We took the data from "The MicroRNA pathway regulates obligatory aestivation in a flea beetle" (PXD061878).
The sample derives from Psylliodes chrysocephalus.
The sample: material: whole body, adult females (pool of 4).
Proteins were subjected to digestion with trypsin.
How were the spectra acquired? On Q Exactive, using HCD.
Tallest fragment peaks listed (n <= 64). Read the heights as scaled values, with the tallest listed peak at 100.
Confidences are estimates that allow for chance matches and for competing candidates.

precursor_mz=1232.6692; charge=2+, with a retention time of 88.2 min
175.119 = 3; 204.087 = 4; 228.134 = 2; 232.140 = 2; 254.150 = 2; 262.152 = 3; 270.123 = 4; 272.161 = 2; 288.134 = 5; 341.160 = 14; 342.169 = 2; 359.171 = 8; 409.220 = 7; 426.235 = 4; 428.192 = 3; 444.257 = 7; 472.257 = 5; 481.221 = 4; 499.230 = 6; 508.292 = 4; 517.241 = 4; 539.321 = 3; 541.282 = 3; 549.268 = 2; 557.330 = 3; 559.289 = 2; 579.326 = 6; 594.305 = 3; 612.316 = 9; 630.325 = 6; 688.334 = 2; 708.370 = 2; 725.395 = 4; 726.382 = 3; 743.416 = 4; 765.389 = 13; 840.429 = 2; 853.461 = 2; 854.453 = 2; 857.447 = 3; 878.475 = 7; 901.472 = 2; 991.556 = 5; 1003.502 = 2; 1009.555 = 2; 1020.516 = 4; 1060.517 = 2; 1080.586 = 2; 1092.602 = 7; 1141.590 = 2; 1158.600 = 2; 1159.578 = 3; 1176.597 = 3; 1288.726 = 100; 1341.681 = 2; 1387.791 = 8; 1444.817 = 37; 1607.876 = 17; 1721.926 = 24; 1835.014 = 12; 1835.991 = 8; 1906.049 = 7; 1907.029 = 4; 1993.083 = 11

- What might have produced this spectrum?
  WTAISALNYGVPVTLIGEAVFSR [0.99]

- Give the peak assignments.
  y1 = 175.119 | int(LN) = 228.134 | int(GVP) = 254.150 | y2 = 262.152 | b2-H2O = 270.123 | int(AIS) = 272.161 | b2 = 288.134 | b3-H2O = 341.160 | b3 = 359.171 | y3 = 409.220 | b4 = 472.257 | y4 = 508.292 | b5-H2O = 541.282 | b5 = 559.289 | y5 = 579.326 | b6-H2O = 612.316 | b6 = 630.325 | y6 = 708.370 | b7-H2O = 725.395 | b7 = 743.416 | y7 = 765.389 | b8-NH3 = 840.429 | b8 = 857.447 | y8 = 878.475 | y9 = 991.556 | b9-NH3 = 1003.502 | b9 = 1020.516 | b10-NH3 = 1060.517 | y21-NH3^2+ = 1080.586 | y10 = 1092.602 | b11-H2O = 1158.600 | b11-NH3 = 1159.578 | b11 = 1176.597 | y12 = 1288.726 | y13 = 1387.791 | y14 = 1444.817 | y15 = 1607.876 | y16 = 1721.926 | y17 = 1835.014 | y18 = 1906.049 | y19 = 1993.083